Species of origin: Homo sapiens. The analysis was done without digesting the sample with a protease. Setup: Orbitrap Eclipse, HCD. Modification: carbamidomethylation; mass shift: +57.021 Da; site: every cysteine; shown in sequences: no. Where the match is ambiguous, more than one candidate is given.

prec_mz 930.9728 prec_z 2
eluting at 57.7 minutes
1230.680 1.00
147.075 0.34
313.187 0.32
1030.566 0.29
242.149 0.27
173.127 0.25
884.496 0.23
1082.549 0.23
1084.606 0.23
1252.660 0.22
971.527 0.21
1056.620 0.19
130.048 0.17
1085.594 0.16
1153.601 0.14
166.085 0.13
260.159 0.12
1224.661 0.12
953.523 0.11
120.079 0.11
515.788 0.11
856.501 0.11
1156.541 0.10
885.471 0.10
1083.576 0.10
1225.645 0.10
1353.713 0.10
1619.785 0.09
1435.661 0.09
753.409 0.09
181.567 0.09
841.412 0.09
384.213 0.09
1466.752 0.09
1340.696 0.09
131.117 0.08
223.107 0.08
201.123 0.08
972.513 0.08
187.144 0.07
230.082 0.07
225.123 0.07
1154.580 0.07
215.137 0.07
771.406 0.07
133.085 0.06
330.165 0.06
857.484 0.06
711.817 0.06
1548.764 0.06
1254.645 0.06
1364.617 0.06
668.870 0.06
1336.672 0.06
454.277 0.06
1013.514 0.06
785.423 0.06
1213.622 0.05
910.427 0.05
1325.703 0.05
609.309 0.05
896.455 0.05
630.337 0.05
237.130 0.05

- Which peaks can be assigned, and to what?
  313.187: b3, 242.149: b2, 1082.549: b10, 1252.660: b12, 1153.601: b11, 166.085: y1, 1224.661: a12, 120.079: immonium F, 1353.713: b13, 1619.785: y16, 1435.661: y14, 223.107: y2, 225.123: b2-NH3, 330.165: internal TLD, 1548.764: y15, 1336.672: b13-NH3, 609.309: y12-H2O++

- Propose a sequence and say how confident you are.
  IQAIAENRADAVTLDGGF (confidence 0.99)

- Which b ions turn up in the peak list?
  b2, b3, b10, b11, b12 and b13.